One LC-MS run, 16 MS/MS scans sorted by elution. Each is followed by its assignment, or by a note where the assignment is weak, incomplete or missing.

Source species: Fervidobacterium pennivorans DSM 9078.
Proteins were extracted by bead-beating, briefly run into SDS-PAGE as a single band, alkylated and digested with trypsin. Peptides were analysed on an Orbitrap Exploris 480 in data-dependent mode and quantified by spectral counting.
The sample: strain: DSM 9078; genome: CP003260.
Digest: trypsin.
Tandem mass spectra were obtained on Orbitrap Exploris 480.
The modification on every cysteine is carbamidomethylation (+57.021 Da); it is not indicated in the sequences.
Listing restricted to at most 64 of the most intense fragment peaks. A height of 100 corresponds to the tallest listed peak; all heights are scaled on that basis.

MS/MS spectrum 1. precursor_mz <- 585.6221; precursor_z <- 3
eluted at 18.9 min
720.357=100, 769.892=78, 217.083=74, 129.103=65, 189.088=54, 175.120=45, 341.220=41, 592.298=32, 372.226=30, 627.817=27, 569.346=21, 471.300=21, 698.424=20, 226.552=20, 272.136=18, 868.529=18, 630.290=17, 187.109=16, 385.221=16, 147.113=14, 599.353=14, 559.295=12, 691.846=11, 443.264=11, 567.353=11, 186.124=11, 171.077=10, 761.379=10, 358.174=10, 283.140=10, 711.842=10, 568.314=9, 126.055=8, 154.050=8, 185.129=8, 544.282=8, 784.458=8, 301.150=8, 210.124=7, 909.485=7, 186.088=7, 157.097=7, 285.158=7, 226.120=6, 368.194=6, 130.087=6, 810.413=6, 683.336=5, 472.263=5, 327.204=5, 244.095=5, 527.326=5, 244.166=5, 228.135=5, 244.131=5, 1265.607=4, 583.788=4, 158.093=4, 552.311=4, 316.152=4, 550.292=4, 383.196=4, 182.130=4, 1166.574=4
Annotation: 175.120 y1 +R | 630.290 y4 +YYE | 592.298 y9 2+ | 627.817 y10 2+ +A | 691.846 y11 2+ +Q | 720.357 y12 2+ +G | 769.892 y13 2+ +V | 217.083 b2 +SE | 316.152 b3 +V | 158.093 y1-NH3 | 583.788 y9-NH3 2+ | 683.336 y11-NH3 2+ | 711.842 y12-NH3 2+ | 761.379 y13-NH3 2+ | 189.088 a2 | 129.103 int VG-CO | 157.097 int VG | 186.088 int GQ | 226.120 int APG | 244.131 int KD | 285.158 int VGQ
Ranked matches: {"SEVGQAPGRKDYYER": "99%"}
Chemical formula: C75H115N23O26; Calculated monoisotopic mass: 1753.8384 Da; Intensity explained: 55%; Protein's organism: Fervidobacterium pennivorans

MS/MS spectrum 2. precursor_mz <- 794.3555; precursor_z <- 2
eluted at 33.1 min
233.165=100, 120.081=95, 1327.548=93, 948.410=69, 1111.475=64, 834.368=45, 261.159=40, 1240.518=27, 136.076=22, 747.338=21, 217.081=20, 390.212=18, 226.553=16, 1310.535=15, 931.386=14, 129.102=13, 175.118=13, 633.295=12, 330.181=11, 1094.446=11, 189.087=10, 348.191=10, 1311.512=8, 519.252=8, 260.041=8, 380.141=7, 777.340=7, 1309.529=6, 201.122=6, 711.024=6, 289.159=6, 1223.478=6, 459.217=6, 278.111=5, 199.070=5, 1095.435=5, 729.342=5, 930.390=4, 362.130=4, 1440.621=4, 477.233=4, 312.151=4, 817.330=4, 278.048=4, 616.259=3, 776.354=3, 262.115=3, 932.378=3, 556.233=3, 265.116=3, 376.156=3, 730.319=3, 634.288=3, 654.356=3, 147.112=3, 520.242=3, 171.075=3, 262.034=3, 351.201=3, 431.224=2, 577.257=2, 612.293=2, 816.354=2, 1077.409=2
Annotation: 175.118 y1 +R | 289.159 y2 +N | 390.212 y3 +T | 519.252 y4 +E | 633.295 y5 +N | 747.338 y6 +N | 834.368 y7 +S | 948.410 y8 +N | 1111.475 y9 +Y | 1240.518 y10 +E | 1327.548 y11 +S | 1440.621 y12 +L | 261.159 b2 +FL | 348.191 b3 +S | 477.233 b4 +E | 816.354 y7-H2O | 931.386 y8-NH3 | 1094.446 y9-NH3 | 1309.529 y11-H2O | 330.181 b3-H2O | 233.165 a2 | 189.087 int SE-CO | 199.070 int SE-H2O | 201.122 int LS | 217.081 int SE | 278.111 int YN | 120.081 F immonium | 136.076 Y immonium
Ranked matches: {"FLSEYNSNNETNR": "99%"}
Chemical formula: C66H98N20O26; Calculated monoisotopic mass: 1586.6961 Da; Intensity explained: 81%; Protein's organism: Fervidobacterium pennivorans

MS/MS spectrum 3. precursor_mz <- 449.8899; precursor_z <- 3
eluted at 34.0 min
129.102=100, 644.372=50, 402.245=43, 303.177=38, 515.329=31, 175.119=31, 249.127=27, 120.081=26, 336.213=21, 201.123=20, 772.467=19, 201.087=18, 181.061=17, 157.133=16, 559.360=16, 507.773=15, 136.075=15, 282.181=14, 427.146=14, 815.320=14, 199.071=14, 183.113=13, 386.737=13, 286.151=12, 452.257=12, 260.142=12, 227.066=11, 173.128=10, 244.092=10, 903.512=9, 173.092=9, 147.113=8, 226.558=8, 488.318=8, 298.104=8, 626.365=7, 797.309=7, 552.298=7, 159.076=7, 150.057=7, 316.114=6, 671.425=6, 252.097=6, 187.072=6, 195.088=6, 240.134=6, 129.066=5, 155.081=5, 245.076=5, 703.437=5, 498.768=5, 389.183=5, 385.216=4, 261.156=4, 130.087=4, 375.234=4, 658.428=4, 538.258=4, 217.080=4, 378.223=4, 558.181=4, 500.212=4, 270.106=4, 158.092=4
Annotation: 175.119 y1 +R | 303.177 y2 +Q | 402.245 y3 +V | 515.329 y4 +L | 644.372 y5 +E | 772.467 y6 +K | 386.737 y6 2+ | 903.512 y7 +M | 452.257 y7 2+ | 552.298 y9 2+ +AE | 245.076 b2 +ED | 316.114 b3 +A | 158.092 y1-NH3 | 286.151 y2-NH3 | 385.216 y3-NH3 | 626.365 y5-H2O | 378.223 y6-NH3 2+ | 507.773 y8-H2O 2+ | 227.066 b2-H2O | 298.104 b3-H2O | 427.146 b4-H2O | 558.181 b5-H2O | 815.320 b7-H2O | 217.080 a2 | 159.076 int DA-CO | 173.092 int AE-CO | 187.072 int DA | 201.087 int AE | 260.142 int MK | 389.183 int EMK
Ranked matches: {"EDAEMKELVQR": "99%"}
Chemical formula: C55H94N16O21S; Calculated monoisotopic mass: 1346.6500 Da; Intensity explained: 50%; Protein's organism: Fervidobacterium pennivorans

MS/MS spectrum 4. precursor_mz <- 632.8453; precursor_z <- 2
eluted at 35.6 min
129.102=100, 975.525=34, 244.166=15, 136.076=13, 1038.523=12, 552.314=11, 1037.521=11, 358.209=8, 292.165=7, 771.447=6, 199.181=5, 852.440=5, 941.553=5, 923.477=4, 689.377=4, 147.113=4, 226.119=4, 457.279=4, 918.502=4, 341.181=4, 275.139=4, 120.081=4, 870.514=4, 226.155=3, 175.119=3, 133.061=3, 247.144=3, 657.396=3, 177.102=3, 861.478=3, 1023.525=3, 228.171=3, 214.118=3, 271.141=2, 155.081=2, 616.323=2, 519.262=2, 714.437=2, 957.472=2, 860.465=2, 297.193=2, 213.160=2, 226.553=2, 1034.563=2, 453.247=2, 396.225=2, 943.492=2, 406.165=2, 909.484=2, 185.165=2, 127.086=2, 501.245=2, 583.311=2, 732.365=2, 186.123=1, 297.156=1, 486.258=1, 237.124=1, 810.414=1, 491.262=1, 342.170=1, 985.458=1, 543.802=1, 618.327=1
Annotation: 175.119 y1 +R | 689.377 y6 | 852.440 y7 +Y | 923.477 y8 +A | 1037.521 y9 +N | 583.311 y10 2+ +K | 228.171 b2 +VK | 860.465 b8 | 396.225 b4-NH3 | 136.076 Y immonium | 1038.523 y9 M+1
Ranked matches: {"VKNAYGLNMVR": "90%"}
Chemical formula: C55H93N17O15S; Calculated monoisotopic mass: 1263.6758 Da; Intensity explained: 17%; Protein's organism: Fervidobacterium pennivorans

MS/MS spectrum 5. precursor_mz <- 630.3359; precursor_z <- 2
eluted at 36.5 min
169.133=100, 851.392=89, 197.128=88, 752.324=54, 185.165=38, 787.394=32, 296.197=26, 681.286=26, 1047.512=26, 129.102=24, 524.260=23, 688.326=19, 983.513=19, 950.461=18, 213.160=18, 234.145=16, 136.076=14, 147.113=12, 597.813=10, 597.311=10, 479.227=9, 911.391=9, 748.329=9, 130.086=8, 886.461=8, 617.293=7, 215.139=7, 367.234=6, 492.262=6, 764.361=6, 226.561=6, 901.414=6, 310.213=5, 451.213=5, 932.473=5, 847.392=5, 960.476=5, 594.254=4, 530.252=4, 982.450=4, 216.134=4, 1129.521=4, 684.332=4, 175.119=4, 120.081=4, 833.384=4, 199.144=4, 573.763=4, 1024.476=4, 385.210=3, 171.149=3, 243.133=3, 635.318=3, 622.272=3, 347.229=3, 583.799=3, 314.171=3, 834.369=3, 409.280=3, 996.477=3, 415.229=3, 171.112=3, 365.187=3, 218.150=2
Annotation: 147.113 y1 +K | 218.150 y2 +A | 365.187 y3 +M(ox) | 479.227 y4 +N | 594.254 y5 +D | 681.286 y6 +S | 752.324 y7 +A | 851.392 y8 +V | 950.461 y9 +V | 1047.512 y10 +P | 524.260 y10 2+ | 213.160 b2 +VL | 310.213 b3 +P | 409.280 b4 +V | 129.102 y1-H2O | 130.086 y1-NH3 | 415.229 y4-CH4SO | 617.293 y6-CH4SO | 688.326 y7-CH4SO | 787.394 y8-CH4SO | 833.384 y8-H2O | 834.369 y8-NH3 | 886.461 y9-CH4SO | 983.513 y10-CH4SO | 492.262 y10-CH4SO 2+ | 185.165 a2 | 296.197 int PVV | 367.234 int PVVA
Ranked matches: {"VLPVVASDNM(ox)AK": "99%"}
Chemical formula: C54H94N14O18S; Calculated monoisotopic mass: 1258.6591 Da; Intensity explained: 57%; Protein's organism: Fervidobacterium pennivorans

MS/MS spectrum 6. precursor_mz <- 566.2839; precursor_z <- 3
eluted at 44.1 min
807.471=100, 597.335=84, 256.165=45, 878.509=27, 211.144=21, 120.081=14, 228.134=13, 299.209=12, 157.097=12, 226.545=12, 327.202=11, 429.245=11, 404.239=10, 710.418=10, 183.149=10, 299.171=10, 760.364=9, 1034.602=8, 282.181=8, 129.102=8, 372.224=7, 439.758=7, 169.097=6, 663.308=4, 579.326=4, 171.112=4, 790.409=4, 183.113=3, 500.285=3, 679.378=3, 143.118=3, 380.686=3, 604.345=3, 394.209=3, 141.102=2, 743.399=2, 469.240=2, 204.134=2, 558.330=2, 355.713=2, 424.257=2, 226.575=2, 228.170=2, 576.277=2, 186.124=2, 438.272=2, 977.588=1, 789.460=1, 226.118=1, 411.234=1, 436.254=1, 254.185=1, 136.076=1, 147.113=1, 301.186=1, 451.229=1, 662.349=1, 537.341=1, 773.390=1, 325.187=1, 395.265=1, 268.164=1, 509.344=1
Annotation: 147.113 y1 +K | 301.186 y3 +GP | 576.277 y6 +GSM | 663.308 y7 +S | 760.364 y8 +P | 380.686 y8 2+ | 662.349 b6 | 790.409 b7 +Q | 469.240 b8 2+ +F | 129.102 y1-H2O | 773.390 b7-NH3 | 120.081 F immonium | 136.076 Y immonium
Ranked matches: {"KYLAEGQFPSGSMGPK": "90%"}
Chemical formula: C76H117N19O23S; Calculated monoisotopic mass: 1695.8290 Da; Intensity explained: 10%; Protein's organism: Fervidobacterium pennivorans

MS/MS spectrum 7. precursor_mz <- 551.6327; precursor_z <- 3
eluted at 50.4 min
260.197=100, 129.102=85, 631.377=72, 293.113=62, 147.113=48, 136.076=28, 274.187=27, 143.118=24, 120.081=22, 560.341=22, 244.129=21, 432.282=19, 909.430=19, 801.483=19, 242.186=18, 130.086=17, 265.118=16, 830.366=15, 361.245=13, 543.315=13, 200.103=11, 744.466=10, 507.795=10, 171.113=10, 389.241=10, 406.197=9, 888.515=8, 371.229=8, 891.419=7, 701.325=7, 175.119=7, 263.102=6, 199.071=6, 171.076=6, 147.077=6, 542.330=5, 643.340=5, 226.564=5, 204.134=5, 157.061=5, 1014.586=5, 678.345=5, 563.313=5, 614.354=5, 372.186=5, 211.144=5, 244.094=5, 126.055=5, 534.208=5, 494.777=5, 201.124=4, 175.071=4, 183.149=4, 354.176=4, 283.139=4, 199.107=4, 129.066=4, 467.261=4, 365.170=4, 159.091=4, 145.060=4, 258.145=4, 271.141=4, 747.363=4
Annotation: 147.113 y1 +K | 260.197 y2 +L | 361.245 y3 +T | 432.282 y4 +A | 560.341 y5 +Q | 631.377 y6 +A | 744.466 y7 +L | 801.483 y8 +G | 888.515 y9 +S | 242.186 b2 +IK | 678.345 b6 | 909.430 b9 +SSG | 129.102 y1-H2O | 130.086 y1-NH3 | 542.330 y5-H2O | 543.315 y5-NH3 | 614.354 y6-NH3 | 244.129 b4-NH3 2+ | 747.363 b7-H2O | 891.419 b9-H2O | 143.118 int GL-CO | 145.060 int SG | 147.077 int SS-CO | 157.061 int SS-H2O | 171.113 int GL | 175.071 int SS | 200.103 int AQ | 258.145 int SGL | 263.102 int FD | 271.141 int AQA | 372.186 int AQAT | 120.081 F immonium
Ranked matches: {"IKFDSSSSGLAQATLK": "99%"}
Chemical formula: C72H121N19O25; Calculated monoisotopic mass: 1651.8781 Da; Intensity explained: 67%; Protein's organism: Fervidobacterium pennivorans

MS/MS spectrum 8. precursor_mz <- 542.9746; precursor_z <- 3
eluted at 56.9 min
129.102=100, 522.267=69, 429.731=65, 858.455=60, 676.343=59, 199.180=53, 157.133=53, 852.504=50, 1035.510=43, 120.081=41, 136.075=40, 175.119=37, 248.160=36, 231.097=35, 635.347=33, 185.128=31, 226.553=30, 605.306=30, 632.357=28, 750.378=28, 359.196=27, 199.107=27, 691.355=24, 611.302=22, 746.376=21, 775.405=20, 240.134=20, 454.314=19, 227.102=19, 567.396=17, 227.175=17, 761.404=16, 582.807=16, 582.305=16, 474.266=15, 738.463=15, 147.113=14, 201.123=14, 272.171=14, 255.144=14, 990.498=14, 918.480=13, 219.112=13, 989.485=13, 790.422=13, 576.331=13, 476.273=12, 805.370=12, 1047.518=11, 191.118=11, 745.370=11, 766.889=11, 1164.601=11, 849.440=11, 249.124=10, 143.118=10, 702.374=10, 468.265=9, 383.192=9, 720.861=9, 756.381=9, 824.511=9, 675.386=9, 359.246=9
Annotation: 175.119 y1 +R | 474.266 y4 +DIA | 605.306 y5 +M | 676.343 y6 +A | 775.405 y7 +V | 454.314 b4 | 567.396 b5 +I | 738.463 b8 +GGG | 852.504 b9 +N | 120.081 b2-NH3 2+ | 824.511 a9
Ranked matches: {"RVVVIGGGNVAMDIAR": "99%"}
Chemical formula: C69H123N23O20S; Calculated monoisotopic mass: 1625.9035 Da; Intensity explained: 20%; Protein's organism: Fervidobacterium pennivorans
Probably co-isolated: LAFEKGEVDIYSPR, charge 3, m/z 541.95; its peaks: 185.128 b2 | 272.171 y2 | 522.267 y4 | 635.347 y5 | 750.378 y6 | 849.440 y7 | 1035.510 y9

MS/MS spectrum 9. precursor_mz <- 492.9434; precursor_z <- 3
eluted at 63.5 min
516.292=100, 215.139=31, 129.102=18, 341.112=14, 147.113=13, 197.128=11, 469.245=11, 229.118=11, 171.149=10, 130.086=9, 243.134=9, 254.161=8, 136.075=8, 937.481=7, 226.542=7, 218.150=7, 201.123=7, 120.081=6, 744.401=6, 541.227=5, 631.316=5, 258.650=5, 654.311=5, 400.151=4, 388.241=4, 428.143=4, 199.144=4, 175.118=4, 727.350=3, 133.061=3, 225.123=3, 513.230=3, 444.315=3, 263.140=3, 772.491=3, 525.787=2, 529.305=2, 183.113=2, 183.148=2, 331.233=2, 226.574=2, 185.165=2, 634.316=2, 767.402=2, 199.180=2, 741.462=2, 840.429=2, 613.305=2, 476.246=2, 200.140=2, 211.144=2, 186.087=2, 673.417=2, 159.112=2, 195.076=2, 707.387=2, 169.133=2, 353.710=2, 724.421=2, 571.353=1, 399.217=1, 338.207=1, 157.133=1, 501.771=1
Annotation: 175.118 y1 +R | 476.246 y4 +VSD | 613.305 y5 +H | 727.350 y6 +N | 840.429 y7 +L | 937.481 y8 +P | 469.245 y8 2+ | 525.787 y9 2+ +L | 199.144 b2 +VV | 171.149 a2
Ranked matches: {"VVIDLPLNHVSDR": "90%"}
Chemical formula: C65H109N19O20; Calculated monoisotopic mass: 1475.8096 Da; Intensity explained: 11%; Protein's organism: Fervidobacterium pennivorans

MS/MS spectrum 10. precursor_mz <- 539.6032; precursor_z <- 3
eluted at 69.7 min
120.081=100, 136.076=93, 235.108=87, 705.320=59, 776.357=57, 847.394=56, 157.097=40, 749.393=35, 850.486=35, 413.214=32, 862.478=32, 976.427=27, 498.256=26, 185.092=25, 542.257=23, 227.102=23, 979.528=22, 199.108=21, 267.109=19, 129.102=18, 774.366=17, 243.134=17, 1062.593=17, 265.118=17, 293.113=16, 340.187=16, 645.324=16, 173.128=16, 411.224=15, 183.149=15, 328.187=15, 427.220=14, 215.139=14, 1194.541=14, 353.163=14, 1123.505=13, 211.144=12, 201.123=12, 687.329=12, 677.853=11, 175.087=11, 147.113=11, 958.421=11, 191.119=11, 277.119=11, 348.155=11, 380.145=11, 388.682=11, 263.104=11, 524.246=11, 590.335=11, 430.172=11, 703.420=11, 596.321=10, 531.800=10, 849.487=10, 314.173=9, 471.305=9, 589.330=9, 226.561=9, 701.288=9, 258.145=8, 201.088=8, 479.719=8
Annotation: 147.113 y1 +K | 471.305 y4 +RAP | 749.393 y6 +YD | 862.478 y7 +I | 1062.593 y9 +SI | 531.800 y9 2+ | 596.321 y10 2+ +E | 677.853 y11 2+ +Y | 263.104 b2 +DF | 129.102 y1-H2O | 235.108 a2 | 380.145 int YES | 120.081 F immonium | 136.076 Y immonium
Ranked matches: {"DFYESIIYDRAPK": "99%"}
Chemical formula: C75H109N17O23; Calculated monoisotopic mass: 1615.7882 Da; Intensity explained: 33%; Protein's organism: Fervidobacterium pennivorans

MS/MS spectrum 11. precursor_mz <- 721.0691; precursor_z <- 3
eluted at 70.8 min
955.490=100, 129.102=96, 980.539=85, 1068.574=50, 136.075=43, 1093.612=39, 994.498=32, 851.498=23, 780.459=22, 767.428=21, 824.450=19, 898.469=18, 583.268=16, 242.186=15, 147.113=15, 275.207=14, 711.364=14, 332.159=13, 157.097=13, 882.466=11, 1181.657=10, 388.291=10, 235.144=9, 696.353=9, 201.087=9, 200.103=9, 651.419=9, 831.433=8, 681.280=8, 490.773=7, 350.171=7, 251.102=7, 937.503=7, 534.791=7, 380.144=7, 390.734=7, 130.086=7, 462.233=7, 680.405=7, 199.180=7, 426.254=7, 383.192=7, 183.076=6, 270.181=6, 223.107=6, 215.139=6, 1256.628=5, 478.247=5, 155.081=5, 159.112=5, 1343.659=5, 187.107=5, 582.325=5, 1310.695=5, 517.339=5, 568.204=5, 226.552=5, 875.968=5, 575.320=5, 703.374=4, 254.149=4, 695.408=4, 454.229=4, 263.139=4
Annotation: 147.113 y1 +K | 275.207 y2 +K | 388.291 y3 +I | 767.428 y6 +SYE | 898.469 y7 +M | 955.490 y8 +G | 478.247 y8 2+ | 1068.574 y9 +I | 534.791 y9 2+ | 1181.657 y10 +I | 1310.695 y11 +E | 882.466 y16 2+ | 157.097 b2 +GV | 270.181 b3 +I | 651.419 b7 | 780.459 b8 +E | 390.734 b8 2+ | 851.498 b9 +A | 426.254 b9 2+ | 980.539 b10 +E | 490.773 b10 2+ | 130.086 y1-NH3 | 582.325 y10-H2O 2+ | 937.503 y17-H2O 2+ | 129.102 a2 | 242.186 a3 | 155.081 int PG | 183.076 int EA-H2O | 201.087 int EA | 223.107 int SY-CO | 251.102 int SY | 254.149 int PGV | 380.144 int SYE | 383.192 int PGVE | 454.229 int PGVEA | 583.268 int PGVEAE | 136.075 Y immonium
Ranked matches: {"GVIKPGVEAEIIGMSYEIKK": "99%"}
Chemical formula: C98H165N23O29S; Calculated monoisotopic mass: 2160.1864 Da; Intensity explained: 73%; Protein's organism: Fervidobacterium pennivorans

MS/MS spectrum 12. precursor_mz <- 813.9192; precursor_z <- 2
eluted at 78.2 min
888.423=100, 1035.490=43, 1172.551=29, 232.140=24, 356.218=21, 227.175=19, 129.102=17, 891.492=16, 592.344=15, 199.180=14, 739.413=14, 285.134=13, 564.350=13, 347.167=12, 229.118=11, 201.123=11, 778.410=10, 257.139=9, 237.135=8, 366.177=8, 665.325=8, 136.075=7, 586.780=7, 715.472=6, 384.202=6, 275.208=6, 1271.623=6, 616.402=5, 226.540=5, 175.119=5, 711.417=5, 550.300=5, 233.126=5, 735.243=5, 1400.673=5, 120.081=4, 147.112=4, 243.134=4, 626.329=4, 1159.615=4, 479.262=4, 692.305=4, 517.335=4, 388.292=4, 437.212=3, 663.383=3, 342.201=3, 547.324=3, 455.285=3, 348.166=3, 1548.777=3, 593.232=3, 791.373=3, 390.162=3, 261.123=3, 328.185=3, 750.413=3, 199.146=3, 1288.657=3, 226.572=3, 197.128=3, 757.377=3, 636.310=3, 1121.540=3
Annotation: 175.119 y1 +R | 232.140 y2 +G | 347.167 y3 +D | 593.232 y5 +MD | 692.305 y6 +V | 791.373 y7 +V | 888.423 y8 +P | 1035.490 y9 +F | 1172.551 y10 +H | 586.780 y10 2+ | 1271.623 y11 +V | 636.310 y11 2+ | 1400.673 y12 +E | 757.377 y13 2+ +L | 227.175 b2 +IL | 356.218 b3 +E | 455.285 b4 +V | 592.344 b5 +H | 739.413 b6 +F | 199.180 a2 | 564.350 a5 | 711.417 a6 | 197.128 int PV | 199.146 int VV | 201.123 int EV-CO | 229.118 int EV | 237.135 int VH | 243.134 int LE | 257.139 int HF-CO | 285.134 int HF | 342.201 int LEV | 348.166 int EVH-H2O | 366.177 int EVH | 384.202 int VHF | 479.262 int LEVH | 120.081 F immonium
Ranked matches: {"ILEVHFPVVMDDGR": "99%"}
Chemical formula: C73H115N19O21S; Calculated monoisotopic mass: 1625.8236 Da; Intensity explained: 75%; Protein's organism: Fervidobacterium pennivorans

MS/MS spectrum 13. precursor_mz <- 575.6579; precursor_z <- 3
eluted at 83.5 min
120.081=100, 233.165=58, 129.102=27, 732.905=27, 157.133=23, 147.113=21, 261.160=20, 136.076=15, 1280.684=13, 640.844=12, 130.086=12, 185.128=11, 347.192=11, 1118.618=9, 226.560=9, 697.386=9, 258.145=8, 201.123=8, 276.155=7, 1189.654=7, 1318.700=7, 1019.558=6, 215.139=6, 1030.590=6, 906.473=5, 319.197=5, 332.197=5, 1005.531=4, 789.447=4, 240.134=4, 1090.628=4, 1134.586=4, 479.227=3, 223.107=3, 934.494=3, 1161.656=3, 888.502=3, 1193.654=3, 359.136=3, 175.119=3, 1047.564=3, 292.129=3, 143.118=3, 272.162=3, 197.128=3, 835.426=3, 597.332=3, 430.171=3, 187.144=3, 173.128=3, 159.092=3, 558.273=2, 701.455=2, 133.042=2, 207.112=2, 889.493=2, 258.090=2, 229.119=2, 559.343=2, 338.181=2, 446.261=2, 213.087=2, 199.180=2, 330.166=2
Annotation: 147.113 y1 +K | 276.155 y2 +E | 347.192 y3 +A | 446.261 y4 +V | 559.343 y5 +L | 1030.590 y9 | 1193.654 y10 +Y | 597.332 y10 2+ | 1280.684 y11 +S | 640.844 y11 2+ | 697.386 y12 2+ +I | 732.905 y13 2+ +A | 789.447 y14 2+ +L | 261.160 b2 +FL | 332.197 b3 +A | 129.102 y1-H2O | 130.086 y1-NH3 | 258.145 y2-H2O | 330.166 y3-NH3 | 233.165 a2 | 157.133 int LA-CO | 173.128 int IS-CO | 185.128 int LA | 201.123 int IS | 229.119 int DL | 272.162 int AIS | 120.081 F immonium | 136.076 Y immonium
Ranked matches: {"FLAISYSIRDLVAEK": "50%", "FLALSYSIRDLVAEK": "50%"}
Mass alone cannot separate the I and L versions.

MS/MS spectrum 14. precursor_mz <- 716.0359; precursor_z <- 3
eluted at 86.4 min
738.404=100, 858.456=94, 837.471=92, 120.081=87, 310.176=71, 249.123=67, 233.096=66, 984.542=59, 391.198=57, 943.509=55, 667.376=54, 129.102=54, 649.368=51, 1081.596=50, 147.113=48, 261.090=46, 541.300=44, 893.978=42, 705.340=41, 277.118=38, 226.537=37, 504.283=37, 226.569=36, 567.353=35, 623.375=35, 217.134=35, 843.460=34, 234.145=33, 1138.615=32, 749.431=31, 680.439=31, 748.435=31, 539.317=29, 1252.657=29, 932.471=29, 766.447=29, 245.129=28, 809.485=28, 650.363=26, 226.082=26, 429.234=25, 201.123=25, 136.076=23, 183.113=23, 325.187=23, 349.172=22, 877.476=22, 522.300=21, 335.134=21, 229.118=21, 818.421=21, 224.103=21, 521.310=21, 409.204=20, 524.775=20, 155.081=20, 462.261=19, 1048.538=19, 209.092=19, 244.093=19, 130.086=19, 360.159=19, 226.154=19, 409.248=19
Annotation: 147.113 y1 +K | 234.145 y2 +S | 349.172 y3 +D | 705.340 y6 +NEL | 818.421 y7 +L | 932.471 y8 +N | 277.118 b2 +FE | 843.460 b7 | 129.102 y1-H2O | 130.086 y1-NH3 | 249.123 a2 | 120.081 F immonium
Ranked matches: {"FEPKLDLLEENLNELDSK": "99%"}
Chemical formula: C95H152N22O34; Calculated monoisotopic mass: 2145.0841 Da; Intensity explained: 21%; Protein's organism: Fervidobacterium pennivorans

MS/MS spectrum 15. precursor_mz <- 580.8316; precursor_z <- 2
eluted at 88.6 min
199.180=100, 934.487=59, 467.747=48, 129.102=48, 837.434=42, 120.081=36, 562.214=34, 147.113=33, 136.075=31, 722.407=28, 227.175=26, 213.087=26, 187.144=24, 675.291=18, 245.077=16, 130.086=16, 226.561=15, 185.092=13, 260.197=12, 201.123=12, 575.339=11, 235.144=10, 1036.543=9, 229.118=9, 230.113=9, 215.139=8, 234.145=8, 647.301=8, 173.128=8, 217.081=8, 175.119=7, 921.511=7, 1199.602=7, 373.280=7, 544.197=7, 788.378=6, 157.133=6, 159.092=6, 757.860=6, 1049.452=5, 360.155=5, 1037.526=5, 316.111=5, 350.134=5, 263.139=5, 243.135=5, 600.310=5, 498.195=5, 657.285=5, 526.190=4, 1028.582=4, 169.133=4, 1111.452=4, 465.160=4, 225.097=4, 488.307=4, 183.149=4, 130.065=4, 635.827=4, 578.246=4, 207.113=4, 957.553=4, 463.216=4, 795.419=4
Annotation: 147.113 y1 +K | 260.197 y2 +I | 373.280 y3 +I | 488.307 y4 +D | 575.339 y5 +S | 722.407 y6 +F | 837.434 y7 +D | 934.487 y8 +P | 467.747 y8 2+ | 227.175 b2 +IL | 788.378 b7 | 129.102 y1-H2O | 130.086 y1-NH3 | 199.180 a2 | 185.092 int PD-CO | 201.123 int DI-CO | 213.087 int PD | 229.118 int DI | 350.134 int DFS | 360.155 int PDF | 463.216 int FSDI | 465.160 int DFSD | 562.214 int PDFSD | 120.081 F immonium
Ranked matches: {"ILPDFSDIIK": "99%"}
Chemical formula: C55H89N11O16; Calculated monoisotopic mass: 1159.6489 Da; Intensity explained: 66%; Protein's organism: Fervidobacterium pennivorans

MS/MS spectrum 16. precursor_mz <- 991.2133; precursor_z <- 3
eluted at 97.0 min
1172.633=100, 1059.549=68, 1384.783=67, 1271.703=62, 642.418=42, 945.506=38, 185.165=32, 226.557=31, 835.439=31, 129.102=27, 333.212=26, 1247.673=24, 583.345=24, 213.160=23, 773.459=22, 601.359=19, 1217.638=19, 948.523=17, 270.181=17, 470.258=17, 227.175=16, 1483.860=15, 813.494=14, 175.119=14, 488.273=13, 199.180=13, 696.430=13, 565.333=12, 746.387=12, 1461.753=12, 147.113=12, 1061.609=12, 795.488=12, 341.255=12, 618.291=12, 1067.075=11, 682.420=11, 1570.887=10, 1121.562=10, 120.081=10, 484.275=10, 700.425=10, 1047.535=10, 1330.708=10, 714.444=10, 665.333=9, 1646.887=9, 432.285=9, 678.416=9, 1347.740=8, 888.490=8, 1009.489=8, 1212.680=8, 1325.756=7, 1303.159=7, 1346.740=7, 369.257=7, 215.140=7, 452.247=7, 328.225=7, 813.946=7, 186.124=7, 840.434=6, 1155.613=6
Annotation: 175.119 y1 +R | 665.333 y6 | 835.439 y8 +GL | 948.523 y9 +L | 1061.609 y10 +L | 1247.673 y12 +GE | 1346.740 y13 +V | 1461.753 y14 +D | 1646.887 y16 +GK | 1067.075 y20 2+ | 213.160 b2 +LV | 270.181 b3 +G | 1325.756 b12 | 1172.633 y11-H2O | 945.506 y18-NH3 2+ | 185.165 a2 | 120.081 F immonium | 1347.740 y13 M+1
Ranked matches: {"LVGVIDKNPEFIGKDVGELLGLGNYGVR": "90%"}
Chemical formula: C135H219N35O40; Calculated monoisotopic mass: 2970.6179 Da; Intensity explained: 33%; Protein's organism: Fervidobacterium pennivorans